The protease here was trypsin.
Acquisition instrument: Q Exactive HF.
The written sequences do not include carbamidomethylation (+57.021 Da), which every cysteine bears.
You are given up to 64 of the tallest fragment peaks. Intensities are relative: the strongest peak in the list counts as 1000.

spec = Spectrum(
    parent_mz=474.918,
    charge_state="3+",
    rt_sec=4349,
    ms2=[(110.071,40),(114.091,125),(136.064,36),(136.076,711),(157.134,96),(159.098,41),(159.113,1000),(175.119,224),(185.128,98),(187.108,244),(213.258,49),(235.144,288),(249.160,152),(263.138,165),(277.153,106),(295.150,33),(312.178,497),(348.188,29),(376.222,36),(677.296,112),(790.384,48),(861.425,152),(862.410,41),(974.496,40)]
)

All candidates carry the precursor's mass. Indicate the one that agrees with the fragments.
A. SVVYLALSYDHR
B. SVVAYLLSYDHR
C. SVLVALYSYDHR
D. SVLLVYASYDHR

Candidate A. For the b and y ions, the match counts are 7 for A, 5 for B, 4 for C and 4 for D.

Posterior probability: 99%
Peak annotations: 110.071 -> imm H | 136.076 -> imm Y | 157.134 -> internal-LA-28 | 159.113 -> a2 | 175.119 -> y1 | 185.128 -> internal-LA | 187.108 -> b2 | 235.144 -> internal-VY-28 | 249.160 -> internal-YL-28 | 263.138 -> internal-VY | 277.153 -> internal-YL | 295.150 -> y2-17 | 312.178 -> y2 | 376.222 -> internal-VYL | 677.296 -> y5 | 790.384 -> y6 | 861.425 -> y7 | 974.496 -> y8